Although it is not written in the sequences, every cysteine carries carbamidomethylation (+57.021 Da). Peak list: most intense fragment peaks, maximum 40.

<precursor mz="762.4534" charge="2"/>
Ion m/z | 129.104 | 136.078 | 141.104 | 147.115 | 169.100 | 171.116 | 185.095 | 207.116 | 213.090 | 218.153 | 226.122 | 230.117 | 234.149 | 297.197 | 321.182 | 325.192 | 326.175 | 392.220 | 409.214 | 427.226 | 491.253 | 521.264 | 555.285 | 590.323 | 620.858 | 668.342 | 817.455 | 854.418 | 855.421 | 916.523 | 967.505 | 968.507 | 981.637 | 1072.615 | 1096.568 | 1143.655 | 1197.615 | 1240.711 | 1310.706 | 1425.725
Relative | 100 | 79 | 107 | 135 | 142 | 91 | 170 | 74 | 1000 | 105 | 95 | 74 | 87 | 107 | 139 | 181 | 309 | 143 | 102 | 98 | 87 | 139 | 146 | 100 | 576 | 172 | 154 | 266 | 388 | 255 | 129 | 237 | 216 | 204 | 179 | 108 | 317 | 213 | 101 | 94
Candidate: IGLPAGVVNIVTGDAK - 99%
Intensity explained: 32%; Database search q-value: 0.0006; Neutral mass: 1522.892 Da; Residues the ladder does not order: I1-G2, G6-V7, N9-I10, T12-D14
Identified fragments: y1-H2O = 129.104 | y1 = 147.115 | b2 = 171.116 | y2 = 218.153 | internal PAG = 226.122 | internal PAGV = 325.192 | y5 = 491.253 | y6 = 590.323 | y13(2+) = 620.858 | y8 = 817.455 | y9 = 916.523 | y11 = 1072.615 | y12 = 1143.655 | y13 = 1240.711
Probable second peptide in the scan: PDITQIWFEASSK, charge 2, m/z 761.39; its peaks: b2 = 213.090 | y2 = 234.149 | y3 = 321.182 | b3 = 326.175 | y4 = 392.220 | b4 = 427.226 | y5 = 521.264 | b5 = 555.285 | y7 = 854.418 | y8 = 967.505

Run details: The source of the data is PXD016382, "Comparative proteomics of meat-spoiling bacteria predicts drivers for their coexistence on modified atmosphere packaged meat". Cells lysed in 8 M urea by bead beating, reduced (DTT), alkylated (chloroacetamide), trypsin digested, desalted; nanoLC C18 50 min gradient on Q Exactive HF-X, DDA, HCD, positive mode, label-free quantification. Experimental condition: material: bacterial cells; medium: meat simulation medium; time: exponential growth phase. Digestion: trypsin. The mass spectrometer used was Q Exactive HF-X, with HCD as the fragmentation method.